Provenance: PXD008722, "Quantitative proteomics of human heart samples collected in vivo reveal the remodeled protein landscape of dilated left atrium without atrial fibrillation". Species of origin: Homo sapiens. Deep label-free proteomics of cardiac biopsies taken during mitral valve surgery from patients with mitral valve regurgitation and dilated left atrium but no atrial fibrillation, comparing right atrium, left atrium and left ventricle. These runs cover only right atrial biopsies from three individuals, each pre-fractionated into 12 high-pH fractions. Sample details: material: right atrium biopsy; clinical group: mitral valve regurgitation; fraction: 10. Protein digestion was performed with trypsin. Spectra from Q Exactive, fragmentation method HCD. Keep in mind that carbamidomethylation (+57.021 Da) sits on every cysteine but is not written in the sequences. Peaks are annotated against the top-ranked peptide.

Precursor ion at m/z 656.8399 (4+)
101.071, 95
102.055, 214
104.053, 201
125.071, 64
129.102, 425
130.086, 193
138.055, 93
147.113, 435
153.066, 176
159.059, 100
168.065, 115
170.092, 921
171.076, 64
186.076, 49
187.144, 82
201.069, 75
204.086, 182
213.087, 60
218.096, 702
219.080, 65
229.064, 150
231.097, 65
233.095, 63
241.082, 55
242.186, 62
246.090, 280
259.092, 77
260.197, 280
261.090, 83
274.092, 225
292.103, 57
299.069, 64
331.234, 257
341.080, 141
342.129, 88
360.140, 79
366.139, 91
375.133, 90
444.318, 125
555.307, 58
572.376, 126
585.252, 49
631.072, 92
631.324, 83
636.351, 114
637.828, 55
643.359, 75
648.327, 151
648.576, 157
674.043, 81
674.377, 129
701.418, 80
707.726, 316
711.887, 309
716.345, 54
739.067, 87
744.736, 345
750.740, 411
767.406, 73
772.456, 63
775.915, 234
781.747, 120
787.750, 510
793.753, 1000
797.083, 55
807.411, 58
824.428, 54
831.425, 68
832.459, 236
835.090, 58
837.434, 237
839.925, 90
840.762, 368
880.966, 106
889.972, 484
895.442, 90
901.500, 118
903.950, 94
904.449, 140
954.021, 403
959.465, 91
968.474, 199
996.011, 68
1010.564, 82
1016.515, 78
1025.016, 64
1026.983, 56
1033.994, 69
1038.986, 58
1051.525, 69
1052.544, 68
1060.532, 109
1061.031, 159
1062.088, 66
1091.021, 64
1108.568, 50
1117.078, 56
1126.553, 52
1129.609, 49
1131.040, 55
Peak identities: 147.113 y1, 260.197 y2, 331.234 y3, 444.318 y4, 572.376 y5, 701.418 y6, 772.456 y7, 901.500 y8, 1016.515 y9, 1129.609 y10, 643.359 y11++, 711.887 y12++, 775.915 y13++, 832.459 y14++, 555.307 y14+++, 889.972 y15++, 954.021 y16++, 636.351 y16+++, 1010.564 y17++, 674.043 y17+++, 707.726 y18+++, 750.740 y19+++, 793.753 y20+++, 837.434 y21+++, 246.090 b2, 375.133 b3, 1026.983 b17++, 1091.021 b18++, 129.102 y1-H2O, 130.086 y1-NH3, 242.186 y2-H2O, 767.406 y13-NH3++, 880.966 y15-H2O++, 229.064 b2-NH3, 218.096 a2, 213.087 int. Q(deam)T-H2O, 231.097 int. Q(deam)T, 233.095 int. ME-CO, 241.082 int. EQ(deam)-H2O, 259.092 int. EQ(deam), 261.090 int. ME, 342.129 int. EQ(deam)T-H2O, 360.140 int. EQ(deam)T, 101.071 imm. Q, 102.055 imm. E, 104.053 imm. M, 674.377 y17+++ iso1
Sequence: NMEQ(deam)TIKDLQHRLDEAEQIALK
Confidence in the match: strong, 95%
Mods: deamidation on Q4
Molecular formula: C111H186N32O39S
Monoisotopic mass: 2623.3276 Da
Precursor mass error: +1.1 ppm
Share of listed intensity explained: 58%
Backbone bonds with an ion: 21 of 21
Observed mass: 2623.330 Da
Order taken from the database: none